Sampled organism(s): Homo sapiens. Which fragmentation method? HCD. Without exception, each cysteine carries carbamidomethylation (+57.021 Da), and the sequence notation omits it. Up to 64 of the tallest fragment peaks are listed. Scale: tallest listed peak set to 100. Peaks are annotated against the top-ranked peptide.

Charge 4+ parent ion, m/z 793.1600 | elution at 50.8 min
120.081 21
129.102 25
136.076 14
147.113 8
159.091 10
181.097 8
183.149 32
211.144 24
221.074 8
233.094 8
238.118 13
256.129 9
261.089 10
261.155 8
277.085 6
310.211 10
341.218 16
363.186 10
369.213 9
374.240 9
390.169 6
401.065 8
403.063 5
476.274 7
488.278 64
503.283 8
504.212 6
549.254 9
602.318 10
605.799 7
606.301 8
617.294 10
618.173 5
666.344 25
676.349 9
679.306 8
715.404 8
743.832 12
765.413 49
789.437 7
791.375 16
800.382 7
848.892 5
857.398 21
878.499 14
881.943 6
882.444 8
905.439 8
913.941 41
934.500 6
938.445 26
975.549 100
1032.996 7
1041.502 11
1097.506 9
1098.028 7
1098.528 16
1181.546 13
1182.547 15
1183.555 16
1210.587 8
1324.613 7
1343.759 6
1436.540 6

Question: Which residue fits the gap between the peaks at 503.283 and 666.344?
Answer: The peaks are 163.061 apart, matching tyrosine (Y) with residue mass 163.063.

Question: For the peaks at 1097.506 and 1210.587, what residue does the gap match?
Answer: Gap: 113.081 | Match: leucine or isoleucine (L/I) | Residue mass: 113.084

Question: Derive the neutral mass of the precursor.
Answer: Multiplying (m/z − 1.00728) by 4 gives a neutral mass of 3168.611 Da.

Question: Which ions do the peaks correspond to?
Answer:
* 129.10 = y1-H2O
* 136.08 = imm. Y
* 147.11 = y1
* 183.15 = int(LP-CO)
* 211.14 = int(LP)
* 238.12 = int(PTG-H2O)
* 256.13 = int(PTG)
* 261.16 = y2
* 277.09 = int(M[Oxidation]E)
* 310.21 = int(PIV)
* 341.22 = int(LNL)
* 369.21 = int(LPTG)
* 374.24 = y3
* 390.17 = int(IM[Oxidation]E)
* 488.28 = y8(2+)
* 503.28 = y4
* 504.21 = int(M[Oxidation]ELN)
* 549.25 = b10(2+)
* 602.32 = int(PIVYE)
* 605.80 = b11(2+)
* 606.30 = b11(2+) 13C
* 666.34 = y5
* 679.31 = b12(2+)
* 715.40 = int(PIVYEL)
* 743.83 = b13(2+)
* 765.41 = y6
* 791.38 = b14-H2O(2+)
* 800.38 = b14(2+)
* 848.89 = b15-NH3(2+)
* 857.40 = b15(2+)
* 878.50 = y7
* 905.44 = b16-NH3(2+)
* 913.94 = b16(2+)
* 975.55 = y8
* 1033.00 = b19-NH3(2+)
* 1041.50 = b19(2+)
* 1097.51 = b10
* 1210.59 = b11
* 1343.76 = y12

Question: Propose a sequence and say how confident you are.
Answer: KHLEGMSDQAIM[Oxidation]ELNLPTGIPIVYELNK
Conf.: near certain, 99%

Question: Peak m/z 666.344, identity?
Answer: Ion y5 is the peak at m/z 666.344: the last 5 residues (YELNK), charge 1+.

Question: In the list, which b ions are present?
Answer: b10, b11, b12, b13, b14, b15, b16 and b19.